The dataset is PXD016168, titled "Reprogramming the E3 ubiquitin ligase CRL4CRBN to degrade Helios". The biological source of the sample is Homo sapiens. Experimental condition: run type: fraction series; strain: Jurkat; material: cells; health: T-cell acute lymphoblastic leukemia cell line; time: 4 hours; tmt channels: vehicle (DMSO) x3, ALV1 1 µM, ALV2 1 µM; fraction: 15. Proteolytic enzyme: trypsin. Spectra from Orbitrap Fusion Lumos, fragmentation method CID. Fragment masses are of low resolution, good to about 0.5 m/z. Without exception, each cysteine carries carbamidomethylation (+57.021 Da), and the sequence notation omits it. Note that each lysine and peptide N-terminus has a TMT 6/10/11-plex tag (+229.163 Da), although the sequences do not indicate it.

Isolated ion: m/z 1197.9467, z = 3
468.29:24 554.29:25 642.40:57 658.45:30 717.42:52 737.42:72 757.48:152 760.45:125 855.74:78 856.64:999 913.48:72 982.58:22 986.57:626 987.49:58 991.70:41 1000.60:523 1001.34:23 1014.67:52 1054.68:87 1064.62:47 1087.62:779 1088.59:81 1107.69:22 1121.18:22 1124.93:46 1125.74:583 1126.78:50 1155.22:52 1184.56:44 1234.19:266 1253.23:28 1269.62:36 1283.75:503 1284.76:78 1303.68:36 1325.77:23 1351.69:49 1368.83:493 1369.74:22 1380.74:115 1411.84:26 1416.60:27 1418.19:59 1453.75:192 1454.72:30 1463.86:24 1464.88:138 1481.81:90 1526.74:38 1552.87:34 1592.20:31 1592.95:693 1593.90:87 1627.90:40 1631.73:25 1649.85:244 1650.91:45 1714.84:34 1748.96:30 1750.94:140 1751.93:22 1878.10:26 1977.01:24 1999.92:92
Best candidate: TPETVVPTAPELQPSTSTDQPVTPEPTSQATR - confident, 99%
Modified residues: only the fixed ones
Chemical formula: C151[13C]4H252N39[15N]O57
Mass error: +0.8 ppm
Matched intensity: 84%
Bonds covered: 16 of 31
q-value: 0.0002
Protein: Mediator of DNA damage checkpoint protein 1 (MDC1, Q14676)
Protein positions: 1444-1475
What each peak is: 642.40 = y12++ | 658.45 = b4 | 757.48 = b5 | 760.45 = y7 | 856.64 = b6 | 986.57 = y9 | 987.49 = y9 isotope | 991.70 = y19-H2O++ | 1000.60 = y19++ | 1054.68 = b8 | 1064.62 = y20++ | 1087.62 = y10 | 1088.59 = y10 isotope | 1107.69 = b9-H2O | 1121.18 = y21++ | 1125.74 = b9 | 1126.78 = b9 isotope | 1155.22 = b20++ | 1234.19 = y23++ | 1253.23 = b22++ | 1269.62 = y24++ | 1283.75 = y12 | 1284.76 = y12 isotope | 1303.68 = b23++ | 1351.69 = b11 | 1368.83 = y26++ | 1411.84 = y13 | 1418.19 = y27++ | 1464.88 = b12 | 1526.74 = y14 | 1592.95 = b13 | 1593.90 = b13 isotope | 1627.90 = y15 | 1649.85 = b30-H2O++ | 1714.84 = y16 | 1878.10 = b16 | 1999.92 = y19